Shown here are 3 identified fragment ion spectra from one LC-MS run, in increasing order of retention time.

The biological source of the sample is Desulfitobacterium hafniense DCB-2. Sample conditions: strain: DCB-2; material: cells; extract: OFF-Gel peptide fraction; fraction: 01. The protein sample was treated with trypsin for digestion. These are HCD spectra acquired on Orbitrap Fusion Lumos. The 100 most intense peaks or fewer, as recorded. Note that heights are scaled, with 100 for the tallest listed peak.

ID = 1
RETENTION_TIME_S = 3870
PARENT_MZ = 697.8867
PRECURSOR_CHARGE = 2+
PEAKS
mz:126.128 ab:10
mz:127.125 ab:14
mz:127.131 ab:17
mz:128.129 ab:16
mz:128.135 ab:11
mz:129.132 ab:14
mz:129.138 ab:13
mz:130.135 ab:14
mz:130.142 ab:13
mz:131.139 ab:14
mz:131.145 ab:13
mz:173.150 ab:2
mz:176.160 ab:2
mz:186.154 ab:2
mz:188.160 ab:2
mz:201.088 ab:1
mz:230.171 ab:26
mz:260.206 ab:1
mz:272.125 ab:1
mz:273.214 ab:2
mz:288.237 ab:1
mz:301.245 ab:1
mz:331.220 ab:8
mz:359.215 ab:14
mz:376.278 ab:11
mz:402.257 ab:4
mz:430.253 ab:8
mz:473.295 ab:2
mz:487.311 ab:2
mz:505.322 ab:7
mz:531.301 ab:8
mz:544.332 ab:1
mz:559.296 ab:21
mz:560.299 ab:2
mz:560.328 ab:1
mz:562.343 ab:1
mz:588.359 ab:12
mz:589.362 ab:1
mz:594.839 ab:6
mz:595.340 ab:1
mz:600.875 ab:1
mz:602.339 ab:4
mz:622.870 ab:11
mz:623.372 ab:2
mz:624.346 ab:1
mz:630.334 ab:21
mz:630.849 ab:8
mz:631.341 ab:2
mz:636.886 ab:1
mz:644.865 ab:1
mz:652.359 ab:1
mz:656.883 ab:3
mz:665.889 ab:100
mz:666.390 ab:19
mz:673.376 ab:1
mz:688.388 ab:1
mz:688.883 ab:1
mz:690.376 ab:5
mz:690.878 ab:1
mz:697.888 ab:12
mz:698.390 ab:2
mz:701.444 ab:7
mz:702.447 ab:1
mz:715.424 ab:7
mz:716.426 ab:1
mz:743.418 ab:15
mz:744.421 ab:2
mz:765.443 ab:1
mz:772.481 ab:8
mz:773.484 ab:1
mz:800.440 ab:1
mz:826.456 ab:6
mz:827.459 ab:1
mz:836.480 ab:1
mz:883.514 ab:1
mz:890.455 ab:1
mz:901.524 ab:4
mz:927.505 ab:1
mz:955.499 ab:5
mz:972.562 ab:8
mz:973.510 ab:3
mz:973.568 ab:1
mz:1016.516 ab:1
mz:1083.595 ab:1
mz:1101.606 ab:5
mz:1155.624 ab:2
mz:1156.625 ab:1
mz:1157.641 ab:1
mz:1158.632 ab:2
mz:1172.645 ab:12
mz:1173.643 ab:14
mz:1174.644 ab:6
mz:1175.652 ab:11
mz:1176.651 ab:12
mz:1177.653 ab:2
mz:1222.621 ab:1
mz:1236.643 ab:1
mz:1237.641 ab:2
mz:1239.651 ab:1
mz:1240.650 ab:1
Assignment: [TMT6plex]-EAEALM[Oxidation]EK[TMT6plex]
Est. probability: 0.99
Could also be: nothing close
Formula: C54[13C]8H105N11[15N]2O20S | Calculated monoisotopic mass: 1393.7529 Da | Matched intensity: 78% | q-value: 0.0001 | Observed mass: 1393.759 Da | Order not shown by the fragments: none
Fragment annotation: reporter ion at 126.13, reporter ion at 127.13, reporter ion at 127.13, reporter ion at 128.13, reporter ion at 128.14, reporter ion at 129.13, reporter ion at 129.14, reporter ion at 130.14, reporter ion at 130.14, reporter ion at 131.14, reporter ion at 131.15, cleaved tag at 230.17, AEA internal at 272.13, a1+ at 331.22, b1+ at 359.22, y1+ at 376.28, a2+ at 402.26, b2+ at 430.25, y2-H2O+ at 487.31, y2+ at 505.32, a3+ at 531.30, b3+ at 559.30, b3+ isotope at 560.30, y3-CH4SO+ at 588.36, y3-CH4SO+ isotope at 589.36, a4+ at 602.34, b4+ at 630.33, b4+ isotope at 631.34, y3+ at 652.36, p-CH4SO++ at 665.89, p-CH4SO++ isotope at 666.39, p-H2O++ at 688.88, p++ at 697.89, p++ isotope at 698.39, y4-CH4SO+ at 701.44, y4-CH4SO+ isotope at 702.45, a5+ at 715.42, a5+ isotope at 716.43, b5+ at 743.42, b5+ isotope at 744.42, y4+ at 765.44, y5-CH4SO+ at 772.48, y5-CH4SO+ isotope at 773.48, b6-CH4SO+ at 826.46, b6-CH4SO+ isotope at 827.46, y5+ at 836.48, b6+ at 890.46, y6-CH4SO+ at 901.52, b7-CH4SO+ at 955.50, y7-CH4SO+ at 972.56, y7-CH4SO+ isotope at 973.57

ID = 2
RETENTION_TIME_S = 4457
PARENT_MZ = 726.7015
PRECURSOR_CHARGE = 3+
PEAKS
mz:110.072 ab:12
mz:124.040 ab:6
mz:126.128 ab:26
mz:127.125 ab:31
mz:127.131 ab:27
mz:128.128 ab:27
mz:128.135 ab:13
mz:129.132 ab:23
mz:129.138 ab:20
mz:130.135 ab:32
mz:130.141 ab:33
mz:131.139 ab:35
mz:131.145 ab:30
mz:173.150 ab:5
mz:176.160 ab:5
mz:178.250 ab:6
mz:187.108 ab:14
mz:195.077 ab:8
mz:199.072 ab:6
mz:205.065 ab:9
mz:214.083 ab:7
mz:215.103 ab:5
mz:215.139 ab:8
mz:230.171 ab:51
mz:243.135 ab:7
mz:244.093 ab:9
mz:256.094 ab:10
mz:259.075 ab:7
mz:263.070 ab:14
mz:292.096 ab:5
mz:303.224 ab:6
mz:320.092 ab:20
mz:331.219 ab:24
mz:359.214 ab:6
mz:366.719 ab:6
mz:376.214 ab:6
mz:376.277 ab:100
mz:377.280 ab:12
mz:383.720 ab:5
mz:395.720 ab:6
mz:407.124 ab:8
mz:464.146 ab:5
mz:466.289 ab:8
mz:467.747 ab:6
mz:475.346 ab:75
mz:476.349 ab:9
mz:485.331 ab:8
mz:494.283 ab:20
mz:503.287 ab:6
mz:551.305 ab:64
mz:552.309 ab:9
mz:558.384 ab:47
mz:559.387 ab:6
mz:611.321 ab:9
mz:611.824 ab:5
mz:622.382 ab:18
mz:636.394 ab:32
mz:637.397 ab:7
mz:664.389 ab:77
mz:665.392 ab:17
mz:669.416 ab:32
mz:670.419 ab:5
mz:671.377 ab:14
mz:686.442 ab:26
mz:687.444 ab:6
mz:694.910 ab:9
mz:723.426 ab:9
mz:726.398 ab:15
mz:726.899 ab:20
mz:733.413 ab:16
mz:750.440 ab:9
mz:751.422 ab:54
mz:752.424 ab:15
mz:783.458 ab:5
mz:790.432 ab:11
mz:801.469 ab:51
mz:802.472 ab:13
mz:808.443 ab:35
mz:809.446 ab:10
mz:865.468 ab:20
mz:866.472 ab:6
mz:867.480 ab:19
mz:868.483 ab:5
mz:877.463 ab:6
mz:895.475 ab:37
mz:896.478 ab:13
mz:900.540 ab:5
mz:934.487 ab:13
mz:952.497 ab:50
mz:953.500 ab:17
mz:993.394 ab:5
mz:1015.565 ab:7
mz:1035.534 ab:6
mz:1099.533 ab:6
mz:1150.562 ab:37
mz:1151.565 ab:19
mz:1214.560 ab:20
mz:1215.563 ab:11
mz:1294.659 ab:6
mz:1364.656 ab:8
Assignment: [TMT6plex]-TYGLSGSGM[Oxidation]DVDQM[Oxidation]VK[TMT6plex]
Est. probability: 0.99
Could also be: nothing close
Formula: C86[13C]8H154N20[15N]2O32S2 | Calculated monoisotopic mass: 2177.0750 Da | Matched intensity: 85% | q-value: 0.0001 | Observed mass: 2177.083 Da | Order not shown by the fragments: none
Fragment annotation: reporter ion at 126.13, reporter ion at 127.13, reporter ion at 127.13, reporter ion at 128.13, reporter ion at 128.14, reporter ion at 129.13, reporter ion at 129.14, reporter ion at 130.14, reporter ion at 130.14, reporter ion at 131.14, reporter ion at 131.15, DV-CO internal at 187.11, GM[Oxidation] internal at 205.07, DV internal at 215.10, cleaved tag at 230.17, DQ internal at 244.09, M[Oxidation]D internal at 263.07, SGM[Oxidation] internal at 292.10, a1+ at 303.22, GM[Oxidation]D internal at 320.09, b1+ at 331.22, y1+ at 376.28, y1+ isotope at 377.28, SGM[Oxidation]D internal at 407.12, a2+ at 466.29, y2+ at 475.35, y2+ isotope at 476.35, b2+ at 494.28, b3+ at 551.31, b3+ isotope at 552.31, y3-CH4SO+ at 558.38, y3-CH4SO+ isotope at 559.39, y3+ at 622.38, a4+ at 636.39, a4+ isotope at 637.40, b4+ at 664.39, b4+ isotope at 665.39, y4-CH4SO+ at 686.44, y4-CH4SO+ isotope at 687.44, a5+ at 723.43, b5-H2O+ at 733.41, y4+ at 750.44, b5+ at 751.42, b5+ isotope at 752.42, b6-H2O+ at 790.43, y5-CH4SO+ at 801.47, y5-CH4SO+ isotope at 802.47, b6+ at 808.44, b6+ isotope at 809.45, y5+ at 865.47, y5+ isotope at 866.47, a7+ at 867.48, a7+ isotope at 868.48, b7-H2O+ at 877.46, b7+ at 895.48, b7+ isotope at 896.48, y6-CH4SO+ at 900.54, b8-H2O+ at 934.49, b8+ at 952.50, b8+ isotope at 953.50, y7-CH4SO+ at 1015.57, b9-CH4SO+ at 1035.53, b9+ at 1099.53, b10-CH4SO+ at 1150.56, b10-CH4SO+ isotope at 1151.57, b10+ at 1214.56, b10+ isotope at 1215.56, b12-CH4SO+ at 1364.66

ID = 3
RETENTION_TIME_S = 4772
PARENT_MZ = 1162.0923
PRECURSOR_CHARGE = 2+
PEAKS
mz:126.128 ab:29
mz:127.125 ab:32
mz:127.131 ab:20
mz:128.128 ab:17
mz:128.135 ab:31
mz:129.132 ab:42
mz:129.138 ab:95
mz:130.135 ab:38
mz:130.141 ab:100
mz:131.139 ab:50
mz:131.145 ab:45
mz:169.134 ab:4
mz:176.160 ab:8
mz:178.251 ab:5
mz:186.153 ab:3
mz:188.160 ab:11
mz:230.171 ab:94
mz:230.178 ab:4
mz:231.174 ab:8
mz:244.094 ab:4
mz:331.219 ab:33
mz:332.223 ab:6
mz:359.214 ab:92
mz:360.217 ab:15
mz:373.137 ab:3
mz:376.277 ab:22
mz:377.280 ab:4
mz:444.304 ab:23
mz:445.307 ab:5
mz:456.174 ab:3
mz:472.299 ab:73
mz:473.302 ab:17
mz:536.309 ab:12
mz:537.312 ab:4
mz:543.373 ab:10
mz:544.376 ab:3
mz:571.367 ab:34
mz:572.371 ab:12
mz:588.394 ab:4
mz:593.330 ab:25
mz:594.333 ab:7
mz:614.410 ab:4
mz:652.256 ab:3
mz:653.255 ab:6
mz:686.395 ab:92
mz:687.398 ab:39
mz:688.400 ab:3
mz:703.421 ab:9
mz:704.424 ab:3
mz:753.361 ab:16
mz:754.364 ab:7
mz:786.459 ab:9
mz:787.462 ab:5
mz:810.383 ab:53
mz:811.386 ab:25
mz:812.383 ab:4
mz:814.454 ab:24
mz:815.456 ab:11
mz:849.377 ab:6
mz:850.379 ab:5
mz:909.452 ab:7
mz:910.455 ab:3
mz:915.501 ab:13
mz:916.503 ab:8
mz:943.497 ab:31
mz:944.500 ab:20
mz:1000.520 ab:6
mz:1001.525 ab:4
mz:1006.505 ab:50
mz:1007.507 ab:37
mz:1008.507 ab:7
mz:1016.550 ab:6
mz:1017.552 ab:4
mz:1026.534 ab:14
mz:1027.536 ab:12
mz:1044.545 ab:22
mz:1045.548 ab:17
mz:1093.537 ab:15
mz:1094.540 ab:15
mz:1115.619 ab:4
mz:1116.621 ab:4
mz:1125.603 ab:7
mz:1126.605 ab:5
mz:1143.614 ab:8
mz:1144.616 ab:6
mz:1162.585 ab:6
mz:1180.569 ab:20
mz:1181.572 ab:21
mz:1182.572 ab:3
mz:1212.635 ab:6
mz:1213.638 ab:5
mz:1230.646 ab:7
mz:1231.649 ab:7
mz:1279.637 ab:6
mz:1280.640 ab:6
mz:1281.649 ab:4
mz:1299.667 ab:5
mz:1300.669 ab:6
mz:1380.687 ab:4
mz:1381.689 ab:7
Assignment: [TMT6plex]-ELVDQETVSSPVGC[Carbamidomethyl]GC[Carbamidomethyl]K[TMT6plex]
Est. probability: 0.99
Could also be: nothing close
Formula: C91[13C]8H165N23[15N]2O34S2 | Calculated monoisotopic mass: 2322.1601 Da | Matched intensity: 95% | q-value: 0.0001 | Observed mass: 2322.170 Da | Order not shown by the fragments: none
Fragment annotation: reporter ion at 126.13, reporter ion at 127.13, reporter ion at 127.13, reporter ion at 128.13, reporter ion at 128.14, reporter ion at 129.13, reporter ion at 129.14, reporter ion at 130.14, reporter ion at 130.14, reporter ion at 131.14, reporter ion at 131.15, cleaved tag at 230.17, cleaved tag isotope at 231.17, DQ internal at 244.09, a1+ at 331.22, a1+ isotope at 332.22, b1+ at 359.21, b1+ isotope at 360.22, DQE internal at 373.14, y1+ at 376.28, y1+ isotope at 377.28, a2+ at 444.30, a2+ isotope at 445.31, b2+ at 472.30, b2+ isotope at 473.30, y2+ at 536.31, y2+ isotope at 537.31, a3+ at 543.37, a3+ isotope at 544.38, b3+ at 571.37, b3+ isotope at 572.37, y3+ at 593.33, y3+ isotope at 594.33, b4+ at 686.40, b4+ isotope at 687.40, b4+ 2nd isotope at 688.40, y4+ at 753.36, y4+ isotope at 754.36, a5+ at 786.46, a5+ isotope at 787.46, y5+ at 810.38, y5+ isotope at 811.39, y5+ 2nd isotope at 812.38, b5+ at 814.45, b5+ isotope at 815.46, y6+ at 909.45, y6+ isotope at 910.46, a6+ at 915.50, a6+ isotope at 916.50, b6+ at 943.50, b6+ isotope at 944.50, y7+ at 1006.51, y7+ isotope at 1007.51, y7+ 2nd isotope at 1008.51, a7+ at 1016.55, a7+ isotope at 1017.55, b7-H2O+ at 1026.53, b7-H2O+ isotope at 1027.54, b7+ at 1044.55, b7+ isotope at 1045.55, y8+ at 1093.54, y8+ isotope at 1094.54, a8+ at 1115.62, a8+ isotope at 1116.62, b8-H2O+ at 1125.60, b8-H2O+ isotope at 1126.61, b8+ at 1143.61, b8+ isotope at 1144.62, y9+ at 1180.57, y9+ isotope at 1181.57, y9+ 2nd isotope at 1182.57, b9-H2O+ at 1212.64, b9-H2O+ isotope at 1213.64, b9+ at 1230.65, b9+ isotope at 1231.65, y10+ at 1279.64, y10+ isotope at 1280.64, y10+ 2nd isotope at 1281.65, b10-H2O+ at 1299.67, b10-H2O+ isotope at 1300.67, y11+ at 1380.69, y11+ isotope at 1381.69